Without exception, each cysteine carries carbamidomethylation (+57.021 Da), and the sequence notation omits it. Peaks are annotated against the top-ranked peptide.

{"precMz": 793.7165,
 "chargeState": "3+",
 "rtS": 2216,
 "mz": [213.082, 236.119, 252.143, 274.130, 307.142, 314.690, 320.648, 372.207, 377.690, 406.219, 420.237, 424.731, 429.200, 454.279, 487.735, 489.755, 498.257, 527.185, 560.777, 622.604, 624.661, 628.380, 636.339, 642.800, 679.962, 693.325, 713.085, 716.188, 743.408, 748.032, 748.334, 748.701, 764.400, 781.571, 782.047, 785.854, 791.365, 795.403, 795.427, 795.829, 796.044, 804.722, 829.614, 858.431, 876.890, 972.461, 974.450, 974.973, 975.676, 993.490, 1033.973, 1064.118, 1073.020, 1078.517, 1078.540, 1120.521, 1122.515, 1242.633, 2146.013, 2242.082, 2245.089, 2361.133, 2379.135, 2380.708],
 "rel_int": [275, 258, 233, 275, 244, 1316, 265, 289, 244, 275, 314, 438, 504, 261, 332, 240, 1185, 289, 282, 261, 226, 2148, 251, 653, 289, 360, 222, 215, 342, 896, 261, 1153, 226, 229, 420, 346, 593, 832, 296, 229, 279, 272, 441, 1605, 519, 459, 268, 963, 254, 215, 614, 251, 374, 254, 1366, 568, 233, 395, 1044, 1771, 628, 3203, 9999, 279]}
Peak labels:
- 628.380: y5
- 314.690: y5++
- 743.408: y6
- 372.207: y6++
- 858.431: y7
- 1120.521: y9
- 1073.020: y18++
- 2242.082: y19
- 748.032: y19+++
- 429.200: b4
- 320.648: b6++
- 498.257: b9++
- 748.334: y12-H2O++
- 274.130: b3-H2O
- 424.731: b8-H2O++
- 1078.540: b10-H2O
- 2379.135: precursor
Interpretation: HPGHPNLLETYFDDDPKVER
Confidence: high
Modifications: none; Molecular formula: C106H155N29O34; Share of listed intensity explained: 53%; Bonds covered: 9 of 19; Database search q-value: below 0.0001; Source protein: Glutathionylspermidine synthase family (CCNA_02446, A0A0H3CAN6); Protein positions: 276-295; Taxon: Caulobacter vibrioides; Observed mass: 2378.128 Da; Residues the ladder does not order: G3-H4, P5-N6, L7-E9, T10-Y11, F12-D13, P16-R20

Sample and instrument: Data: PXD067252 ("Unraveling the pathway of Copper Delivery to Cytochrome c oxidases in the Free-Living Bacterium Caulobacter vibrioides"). Source species: Caulobacter vibrioides NA1000. Conditions of this sample: strain: NA1000; material: whole cells. The proteins underwent trypsin digestion. The instrument in this experiment was timsTOF Pro.